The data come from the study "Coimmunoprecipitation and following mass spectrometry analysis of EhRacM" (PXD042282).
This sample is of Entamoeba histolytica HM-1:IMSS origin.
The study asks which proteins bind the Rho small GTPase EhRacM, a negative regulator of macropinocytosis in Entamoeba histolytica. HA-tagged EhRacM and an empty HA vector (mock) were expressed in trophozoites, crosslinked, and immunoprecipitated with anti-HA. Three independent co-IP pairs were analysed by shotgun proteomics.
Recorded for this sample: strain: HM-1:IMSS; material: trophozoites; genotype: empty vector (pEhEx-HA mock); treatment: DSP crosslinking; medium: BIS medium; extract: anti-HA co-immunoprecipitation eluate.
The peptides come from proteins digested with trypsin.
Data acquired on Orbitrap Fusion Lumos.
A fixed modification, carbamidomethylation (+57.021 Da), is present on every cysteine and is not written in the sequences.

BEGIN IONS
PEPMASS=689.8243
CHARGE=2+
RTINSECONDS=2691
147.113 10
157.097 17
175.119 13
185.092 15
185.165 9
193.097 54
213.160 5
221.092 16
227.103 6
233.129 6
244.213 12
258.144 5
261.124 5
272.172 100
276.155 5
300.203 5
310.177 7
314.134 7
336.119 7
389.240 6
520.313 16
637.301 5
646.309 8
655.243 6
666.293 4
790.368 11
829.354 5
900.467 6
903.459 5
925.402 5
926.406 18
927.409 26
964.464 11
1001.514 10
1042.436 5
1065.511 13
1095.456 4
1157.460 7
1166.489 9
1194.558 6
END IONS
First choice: SPETGEM(+15.99)ELLEK
How sure: almost certain
Also possible: none close
Chemical formula: C57H95N13O24S; Error: +0.5 ppm; Matched intensity: 29%; Bond coverage: 7 of 11; Protein's organism: Entamoeba histolytica
Assigned peaks: 147.11: y1; 157.10: a2; 185.09: b2; 258.14: y2-H2O; 276.16: y2; 314.13: b3; 389.24: y3; 637.30: y11-H2O^2+; 646.31: y11^2+; 900.47: y8-CH4SO; 926.41: b9-CH4SO; 964.46: y8; 1001.51: y9-CH4SO; 1065.51: y9; 1194.56: y10